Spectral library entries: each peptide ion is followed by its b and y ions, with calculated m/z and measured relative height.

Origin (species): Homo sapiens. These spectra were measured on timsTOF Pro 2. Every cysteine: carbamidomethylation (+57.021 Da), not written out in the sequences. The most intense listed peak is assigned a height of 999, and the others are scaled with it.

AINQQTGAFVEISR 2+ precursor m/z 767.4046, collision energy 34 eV
262.151 808 y2
299.171 864 b3
375.235 758 y3
427.230 999 b4
504.278 606 y4
555.289 578 b5
603.346 460 y5
656.336 309 b6
713.358 331 b7
750.414 331 y6
784.395 258 b8
878.473 600 y8
979.521 471 y9
1030.532 393 b10
1107.579 544 y10
1159.574 370 b11
1235.638 376 y11
1272.658 539 b12
1349.681 393 y12

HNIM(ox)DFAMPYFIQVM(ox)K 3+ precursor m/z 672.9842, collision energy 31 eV
294.148 573 y2
387.666 726 b6++
512.229 646 b4
521.275 606 y4
521.276 999 y8++
627.255 226 b5
634.359 453 y5
753.362 206 y12++
774.324 799 b6
781.428 639 y6
845.361 739 b7
944.491 986 y7
976.402 326 b8
1041.544 233 y8
1236.518 606 b10

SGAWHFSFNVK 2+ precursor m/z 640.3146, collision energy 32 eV
539.236 562 b5
594.325 611 y5
686.305 381 b6
741.393 576 y6
878.452 728 y7
1034.448 999 b9
1064.531 153 y8
1133.516 381 b10

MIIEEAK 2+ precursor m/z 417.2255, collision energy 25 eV
347.193 656 y3
476.235 618 y4
589.319 999 y5
616.301 869 b5
702.403 724 y6

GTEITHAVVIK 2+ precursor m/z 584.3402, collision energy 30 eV
260.197 248 y2
288.119 522 b3
359.265 554 y3
401.203 999 b4
458.334 127 y4
502.251 623 b5
529.371 395 y5
639.310 796 b6
666.430 611 y6
710.347 395 b7
767.477 922 y7
809.415 471 b8
880.561 274 y8
908.484 656 b9
1009.604 611 y9
1021.568 522 b10
1110.652 318 y10

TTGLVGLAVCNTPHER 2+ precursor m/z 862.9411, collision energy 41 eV
373.208 403 b4
472.277 502 b5
529.298 392 b6
538.273 486 y4
642.382 530 b7
713.419 386 b8
753.364 420 y6
812.488 121 b9
913.394 430 y7
972.518 61 b10
1012.463 475 y8
1083.500 999 y9
1086.561 359 b11
1187.609 204 b12
1196.584 458 y10
1253.606 348 y11
1284.662 149 b13
1352.674 342 y12

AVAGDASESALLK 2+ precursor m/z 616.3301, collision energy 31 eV
414.198 142 b5
531.350 380 y5
660.393 332 y6
747.425 477 y7
818.462 510 y8
859.379 239 b10
933.489 174 y9
990.510 291 y10
1061.547 999 y11
1085.547 93 b12

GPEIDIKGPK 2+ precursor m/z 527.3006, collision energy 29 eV
284.124 999 b3
301.187 495 y3
397.208 504 b4
657.393 369 y6
770.477 562 y7
899.520 230 y8
907.488 463 b9

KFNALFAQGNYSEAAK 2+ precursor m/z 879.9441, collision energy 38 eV
218.150 760 y2
574.335 436 b5
721.403 570 b6
792.440 999 b7
839.389 788 y8
967.448 380 y9
977.520 788 b9
1038.485 197 y10
1185.553 584 y11
1298.638 429 y12

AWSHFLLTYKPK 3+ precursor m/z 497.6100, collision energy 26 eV
244.166 999 y2
258.124 616 b2
482.215 627 b4
535.324 639 y4
573.837 970 y9++
617.353 743 y10++
629.283 226 b5
636.372 354 y5
710.393 709 y11++
742.367 633 b6
749.456 331 y6
862.540 645 y7
1009.608 279 y8

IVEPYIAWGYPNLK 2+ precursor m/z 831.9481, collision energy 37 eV
213.160 748 b2
342.202 394 b3
471.293 380 y4
602.318 442 b5
634.356 999 y5
691.377 754 y6
715.403 353 b6
786.440 584 b7
877.457 673 y7
948.494 353 y8
1061.578 184 y9
1192.604 333 b10
1321.694 211 y11
1450.737 238 y12

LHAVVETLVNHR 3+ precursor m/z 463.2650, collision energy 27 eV
312.178 774 y2
322.187 999 b3
421.256 886 b4
426.221 717 y3
525.289 612 y4
638.373 580 y5
649.367 717 b6
750.414 701 b7
967.532 999 y8

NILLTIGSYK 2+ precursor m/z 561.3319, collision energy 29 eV
228.134 945 b2
310.176 557 y2
341.218 530 b3
397.208 184 y3
454.230 82 y4
567.314 489 y5
668.361 550 y6
781.445 999 y7
894.529 537 y8
1007.614 455 y9